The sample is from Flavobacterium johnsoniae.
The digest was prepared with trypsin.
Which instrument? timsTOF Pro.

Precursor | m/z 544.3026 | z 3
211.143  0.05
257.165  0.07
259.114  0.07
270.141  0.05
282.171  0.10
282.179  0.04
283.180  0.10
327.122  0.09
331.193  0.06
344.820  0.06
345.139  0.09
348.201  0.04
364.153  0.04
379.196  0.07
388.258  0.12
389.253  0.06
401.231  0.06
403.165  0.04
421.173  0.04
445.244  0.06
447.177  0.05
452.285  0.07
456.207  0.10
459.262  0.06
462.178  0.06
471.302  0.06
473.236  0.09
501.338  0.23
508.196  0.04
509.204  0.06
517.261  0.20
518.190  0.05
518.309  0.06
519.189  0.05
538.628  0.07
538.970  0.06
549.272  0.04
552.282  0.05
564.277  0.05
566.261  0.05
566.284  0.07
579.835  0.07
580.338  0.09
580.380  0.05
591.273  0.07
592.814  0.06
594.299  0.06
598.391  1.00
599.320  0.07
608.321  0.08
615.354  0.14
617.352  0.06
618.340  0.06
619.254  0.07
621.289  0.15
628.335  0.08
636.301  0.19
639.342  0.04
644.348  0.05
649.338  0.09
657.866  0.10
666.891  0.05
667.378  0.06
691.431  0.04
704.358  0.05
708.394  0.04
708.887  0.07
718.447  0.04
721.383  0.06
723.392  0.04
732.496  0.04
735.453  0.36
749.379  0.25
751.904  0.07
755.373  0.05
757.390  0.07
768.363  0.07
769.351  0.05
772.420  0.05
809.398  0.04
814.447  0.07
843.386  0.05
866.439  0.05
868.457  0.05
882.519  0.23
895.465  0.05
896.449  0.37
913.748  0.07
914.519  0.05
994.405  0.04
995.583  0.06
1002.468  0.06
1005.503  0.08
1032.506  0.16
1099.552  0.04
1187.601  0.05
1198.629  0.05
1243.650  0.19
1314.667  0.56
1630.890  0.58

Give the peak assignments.
y4+ at 388.26, y5+ +I at 501.34, y6+ +P at 598.39, y7+ +H at 735.45, y8+ +F at 882.52, y10++ +YI at 579.84, y11++ +A at 615.35, y13++ +GE at 708.39, y14++ +S at 751.90, b5+ at 473.24, b6+ +Y at 636.30, b7+ +I at 749.38, b8+ +F at 896.45, b9++ +H at 517.26, b11+ +PI at 1243.65, b12+ +A at 1314.67, b5-NH3+ at 456.21, b12-NH3++ at 649.34, a5+ at 445.24, a7+ at 721.38, a8+ at 868.46, precursor-NH3+++ at 538.63, precursor+ at 1630.89, int PI at 211.14, int PIA at 282.18, int SGEA at 345.14, int HPI at 348.20, int EAY at 364.15, int GEAY at 421.17, int PIAVA at 452.29, y10++ iso1 at 580.34

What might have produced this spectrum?
KSGEAYIFHPIAVAK
P(correct): 99%